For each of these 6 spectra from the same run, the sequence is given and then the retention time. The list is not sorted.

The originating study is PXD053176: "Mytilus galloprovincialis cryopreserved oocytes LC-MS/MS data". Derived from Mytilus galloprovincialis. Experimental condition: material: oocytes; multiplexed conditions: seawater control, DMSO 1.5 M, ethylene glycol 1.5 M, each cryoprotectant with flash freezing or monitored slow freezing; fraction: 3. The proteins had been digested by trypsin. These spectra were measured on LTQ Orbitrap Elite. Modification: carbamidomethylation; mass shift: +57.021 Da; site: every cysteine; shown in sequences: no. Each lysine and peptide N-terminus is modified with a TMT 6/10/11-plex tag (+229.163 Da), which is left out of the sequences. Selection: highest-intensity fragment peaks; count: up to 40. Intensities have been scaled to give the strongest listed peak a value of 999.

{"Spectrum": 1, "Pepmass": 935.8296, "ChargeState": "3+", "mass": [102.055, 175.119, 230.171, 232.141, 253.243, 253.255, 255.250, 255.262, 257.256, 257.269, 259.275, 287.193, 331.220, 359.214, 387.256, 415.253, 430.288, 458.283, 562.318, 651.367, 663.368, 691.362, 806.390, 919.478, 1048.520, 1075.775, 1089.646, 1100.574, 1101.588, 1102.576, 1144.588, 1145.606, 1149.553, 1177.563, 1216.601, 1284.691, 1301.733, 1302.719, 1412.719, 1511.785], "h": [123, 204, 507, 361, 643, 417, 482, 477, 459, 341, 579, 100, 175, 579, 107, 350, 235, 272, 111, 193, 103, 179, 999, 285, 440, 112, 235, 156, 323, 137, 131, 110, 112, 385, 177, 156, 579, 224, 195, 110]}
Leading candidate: GQFEDLEELVDPDSVEEIKR
Chance of being right: 90%
Matched peaks: 806.390: b5, 1301.733: y9, 230.171: intact tag, 1048.520: b7, 1177.563: b8, 415.253: b2, 919.478: b6, 1089.646: y7, 175.119: y1, 651.367: y9²⁺, 691.362: b4, 1284.691: y9-NH3, 102.055: imm(E), 562.318: b3, 387.256: a2, 663.368: a4, 287.193: b1
Recorded at 165.5 min

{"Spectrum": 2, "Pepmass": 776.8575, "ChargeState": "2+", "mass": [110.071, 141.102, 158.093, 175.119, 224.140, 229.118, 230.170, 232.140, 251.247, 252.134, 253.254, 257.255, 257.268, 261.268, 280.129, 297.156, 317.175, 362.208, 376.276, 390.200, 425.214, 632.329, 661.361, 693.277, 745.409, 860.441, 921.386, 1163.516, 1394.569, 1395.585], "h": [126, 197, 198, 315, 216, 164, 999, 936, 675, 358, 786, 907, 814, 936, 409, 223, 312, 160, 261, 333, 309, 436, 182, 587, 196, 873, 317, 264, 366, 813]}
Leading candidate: CIELDCWDGR
Chance of being right: 99%
Matched peaks: 230.170: intact tag, 232.140: y2, 860.441: b5, 693.277: y5, 632.329: b3, 390.200: b1, 921.386: y7, 175.119: y1, 1163.516: y9, 158.093: y1-NH3, 745.409: b4, 362.208: a1
Recorded at 124.8 min

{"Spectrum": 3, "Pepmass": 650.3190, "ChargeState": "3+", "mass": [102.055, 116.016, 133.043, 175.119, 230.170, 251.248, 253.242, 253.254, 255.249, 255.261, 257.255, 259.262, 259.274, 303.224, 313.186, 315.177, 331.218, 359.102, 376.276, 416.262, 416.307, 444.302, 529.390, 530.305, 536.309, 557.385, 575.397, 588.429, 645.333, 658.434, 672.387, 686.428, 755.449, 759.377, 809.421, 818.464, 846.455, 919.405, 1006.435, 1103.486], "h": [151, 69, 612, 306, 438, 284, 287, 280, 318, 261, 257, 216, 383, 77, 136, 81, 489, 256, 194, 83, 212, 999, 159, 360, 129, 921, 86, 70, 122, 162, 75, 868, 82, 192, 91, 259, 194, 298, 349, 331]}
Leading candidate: TLIECPSCNDNQIR
Chance of being right: 99%
Matched peaks: 444.302: b2, 557.385: b3, 686.428: b4, 133.043: imm(C(cam)), 331.218: b1, 230.170: intact tag, 530.305: y4, 1006.435: y8, 1103.486: y9, 175.119: y1, 919.405: y7, 818.464: a5, 416.307: a2, 846.455: b5, 759.377: y6, 658.434: a4, 529.390: a3, 102.055: imm(E), 645.333: y5, 416.262: y3, 303.224: a1
Recorded at 96.2 min

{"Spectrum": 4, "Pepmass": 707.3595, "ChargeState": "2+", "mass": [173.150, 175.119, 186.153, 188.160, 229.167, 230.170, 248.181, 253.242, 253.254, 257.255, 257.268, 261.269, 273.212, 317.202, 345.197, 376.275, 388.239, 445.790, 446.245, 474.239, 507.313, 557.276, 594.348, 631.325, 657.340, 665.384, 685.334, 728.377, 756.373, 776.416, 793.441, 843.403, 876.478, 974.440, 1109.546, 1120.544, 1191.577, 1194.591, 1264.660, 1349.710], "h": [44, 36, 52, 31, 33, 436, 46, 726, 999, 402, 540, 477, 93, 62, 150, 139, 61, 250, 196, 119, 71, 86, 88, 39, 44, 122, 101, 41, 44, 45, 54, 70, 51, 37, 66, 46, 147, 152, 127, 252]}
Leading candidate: DEM[+15.9949]QASMK
Chance of being right: 99%
Matched peaks: 230.170: intact tag, 446.245: a2, 345.197: b1, 376.275: y1, 665.384: y4, 474.239: b2, 685.334: b4-CH4SO, 594.348: y3, 557.276: b3-CH4SO, 507.313: y2, 843.403: b6-CH4SO, 317.202: a1, 793.441: y5, 876.478: y6-CH4SO, 776.416: y5-NH3, 756.373: b5-CH4SO, 974.440: b7-CH4SO
Recorded at 63.5 min

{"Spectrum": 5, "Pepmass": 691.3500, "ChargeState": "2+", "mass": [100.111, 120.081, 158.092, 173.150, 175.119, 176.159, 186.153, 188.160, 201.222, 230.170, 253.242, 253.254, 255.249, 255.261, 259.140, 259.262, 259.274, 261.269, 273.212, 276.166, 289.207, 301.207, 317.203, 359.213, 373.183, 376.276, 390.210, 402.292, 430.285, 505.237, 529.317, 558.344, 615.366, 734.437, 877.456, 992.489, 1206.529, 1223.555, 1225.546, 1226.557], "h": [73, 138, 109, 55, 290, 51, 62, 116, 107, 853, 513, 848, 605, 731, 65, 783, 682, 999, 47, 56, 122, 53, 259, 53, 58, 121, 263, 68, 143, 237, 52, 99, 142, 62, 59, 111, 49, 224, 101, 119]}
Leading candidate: SLQGFDDNTR
Chance of being right: 99%
Matched peaks: 230.170: intact tag, 175.119: y1, 390.210: y3, 317.203: b1, 505.237: y4, 430.285: b2, 615.366: b4, 120.081: imm(F), 289.207: a1, 992.489: b7, 158.092: y1-NH3, 558.344: b3, 402.292: a2, 259.140: y2-NH3, 877.456: b6, 373.183: y3-NH3, 276.166: y2
Recorded at 87.2 min

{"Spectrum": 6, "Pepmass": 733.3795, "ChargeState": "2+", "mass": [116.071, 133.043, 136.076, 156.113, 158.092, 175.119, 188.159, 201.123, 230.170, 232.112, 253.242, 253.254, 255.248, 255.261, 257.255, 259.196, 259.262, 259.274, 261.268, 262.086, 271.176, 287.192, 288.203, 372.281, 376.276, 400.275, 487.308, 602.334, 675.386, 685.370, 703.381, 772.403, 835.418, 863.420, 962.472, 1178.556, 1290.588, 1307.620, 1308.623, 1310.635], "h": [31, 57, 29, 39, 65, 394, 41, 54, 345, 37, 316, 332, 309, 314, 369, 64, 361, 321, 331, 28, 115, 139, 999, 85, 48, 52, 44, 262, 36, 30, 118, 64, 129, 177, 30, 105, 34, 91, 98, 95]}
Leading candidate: GLSDTCVTDIR
Chance of being right: 99%
Matched peaks: 288.203: y2, 175.119: y1, 230.170: intact tag, 602.334: b4, 863.420: b6, 287.192: b1, 835.418: a6, 703.381: b5, 271.176: y2-NH3, 1178.556: b9, 372.281: a2, 158.092: y1-NH3, 259.196: a1, 133.043: imm(C(cam)), 201.123: LS internal, 400.275: b2, 487.308: b3, 675.386: a5, 685.370: b5-H2O, 962.472: b7, 262.086: TC internal
Recorded at 97.7 min